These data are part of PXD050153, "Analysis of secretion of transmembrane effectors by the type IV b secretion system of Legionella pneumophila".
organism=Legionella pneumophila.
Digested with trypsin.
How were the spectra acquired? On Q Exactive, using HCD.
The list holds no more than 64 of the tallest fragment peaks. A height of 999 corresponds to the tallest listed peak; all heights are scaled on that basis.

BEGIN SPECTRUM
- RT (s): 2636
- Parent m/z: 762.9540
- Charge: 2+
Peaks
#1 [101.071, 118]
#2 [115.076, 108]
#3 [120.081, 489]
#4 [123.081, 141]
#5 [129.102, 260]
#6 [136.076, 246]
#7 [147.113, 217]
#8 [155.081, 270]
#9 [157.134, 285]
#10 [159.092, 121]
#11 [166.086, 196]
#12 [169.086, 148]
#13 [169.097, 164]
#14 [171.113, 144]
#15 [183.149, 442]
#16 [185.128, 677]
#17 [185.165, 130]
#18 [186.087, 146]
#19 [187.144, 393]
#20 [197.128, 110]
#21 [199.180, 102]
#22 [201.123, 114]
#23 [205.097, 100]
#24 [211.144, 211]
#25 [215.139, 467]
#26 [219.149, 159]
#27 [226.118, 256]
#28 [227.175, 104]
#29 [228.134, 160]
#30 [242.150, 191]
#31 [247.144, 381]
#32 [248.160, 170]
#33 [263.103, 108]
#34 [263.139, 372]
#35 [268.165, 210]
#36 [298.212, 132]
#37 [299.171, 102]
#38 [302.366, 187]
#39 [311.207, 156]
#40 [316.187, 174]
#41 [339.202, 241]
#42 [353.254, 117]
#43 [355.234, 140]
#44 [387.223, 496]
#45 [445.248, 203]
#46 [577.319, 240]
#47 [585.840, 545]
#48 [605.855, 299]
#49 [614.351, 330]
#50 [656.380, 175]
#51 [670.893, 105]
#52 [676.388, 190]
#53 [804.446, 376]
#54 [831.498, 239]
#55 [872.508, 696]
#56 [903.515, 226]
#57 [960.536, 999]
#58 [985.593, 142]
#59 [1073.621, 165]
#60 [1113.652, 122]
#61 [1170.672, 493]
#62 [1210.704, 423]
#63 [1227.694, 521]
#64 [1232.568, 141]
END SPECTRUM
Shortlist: {"LALGPIGVQVSELTK": 0.50, "LAIGPIGVQVSELTK": 0.50}
The sequence fits with Ile and with Leu.
Fragment ions, taking the likeliest candidate:
ion	m/z
immonium Q	101.07
y1-H2O	129.10
y1	147.11
a2	157.13
b2	185.13
int. ALG	242.15
y2	248.16
int. LGP	268.17
b3	298.21
int. ALGP	339.20
b4	355.23
y5	577.32
y11^2	585.84
y12^2	614.35
y13^2	670.89
y6	676.39
y7	804.45
y8	903.52
y9	960.54
y10	1073.62
y11	1170.67
y12	1227.69